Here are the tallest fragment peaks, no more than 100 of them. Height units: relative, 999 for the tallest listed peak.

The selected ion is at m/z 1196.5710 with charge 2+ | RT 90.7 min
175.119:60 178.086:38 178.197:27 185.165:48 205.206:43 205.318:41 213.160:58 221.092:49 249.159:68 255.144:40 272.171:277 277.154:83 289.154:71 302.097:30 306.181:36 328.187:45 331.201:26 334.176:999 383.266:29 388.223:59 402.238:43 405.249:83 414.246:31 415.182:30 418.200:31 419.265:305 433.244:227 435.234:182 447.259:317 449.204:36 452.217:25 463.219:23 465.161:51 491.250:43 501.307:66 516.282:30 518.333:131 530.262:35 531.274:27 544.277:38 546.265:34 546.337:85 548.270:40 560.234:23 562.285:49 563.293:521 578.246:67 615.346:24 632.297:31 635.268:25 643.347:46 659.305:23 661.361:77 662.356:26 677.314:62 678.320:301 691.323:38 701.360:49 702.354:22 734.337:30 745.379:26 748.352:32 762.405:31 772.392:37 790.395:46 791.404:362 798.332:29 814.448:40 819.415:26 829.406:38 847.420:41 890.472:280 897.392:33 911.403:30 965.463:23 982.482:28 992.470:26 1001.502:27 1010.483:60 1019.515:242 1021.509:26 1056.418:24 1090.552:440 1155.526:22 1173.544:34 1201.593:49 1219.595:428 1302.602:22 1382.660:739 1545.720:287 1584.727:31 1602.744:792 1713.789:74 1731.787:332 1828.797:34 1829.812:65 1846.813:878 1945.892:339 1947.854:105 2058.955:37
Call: LGYLVDEGYYEAEVLDQYPR
P(correct): 99%
Modifications: none
Molecular formula: C110H158N24O36
Precursor error: +0.2 ppm
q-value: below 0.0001
Taxon: Paracoccus denitrificans
Neutral mass: 2391.127 Da
Order not shown by the fragments: L1-Y3
Labelled peaks:
* 175.119 = y1+
* 185.165 = int(LV-CO)
* 213.160 = int(LV)
* 221.092 = int(GY)
* 249.159 = int(YL-CO)
* 255.144 = y2-NH3+
* 272.171 = y2+
* 277.154 = int(YL)
* 302.097 = int(DEG)
* 306.181 = a3+
* 328.187 = int(LVD)
* 334.176 = b3+
* 419.265 = a4+
* 433.244 = int(GYLV)
* 435.234 = y3+
* 447.259 = b4+
* 465.161 = int(DEGY)
* 491.250 = int(YLVD)
* 546.265 = y4-NH3+
* 563.293 = y4+
* 643.347 = b6-H2O+
* 661.361 = b6+
* 678.320 = y5+
* 762.405 = a7+
* 772.392 = b7-H2O+
* 790.395 = b7+
* 791.404 = y6+
* 829.406 = b8-H2O+
* 847.420 = b8+
* 890.472 = y7+
* 982.482 = a9+
* 992.470 = b9-H2O+
* 1001.502 = y8-H2O+
* 1010.483 = b9+
* 1019.515 = y8+
* 1090.552 = y9+
* 1155.526 = b10-H2O+
* 1173.544 = b10+
* 1201.593 = y10-H2O+
* 1219.595 = y10+
* 1382.660 = y11+
* 1545.720 = y12+
* 1584.727 = y13-H2O+
* 1602.744 = y13+
* 1713.789 = y14-H2O+
* 1731.787 = y14+
* 1828.797 = y15-H2O+
* 1829.812 = y15-H2O+ 13C
* 1846.813 = y15+
* 1945.892 = y16+
* 2058.955 = y17+

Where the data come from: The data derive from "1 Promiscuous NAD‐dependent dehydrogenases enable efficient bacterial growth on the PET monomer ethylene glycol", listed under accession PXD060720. The biological material was derived from Paracoccus denitrificans SD1. Sample conditions: material: cells. Enzyme: trypsin. Instrument: Orbitrap Exploris 480 (fragmentation by HCD).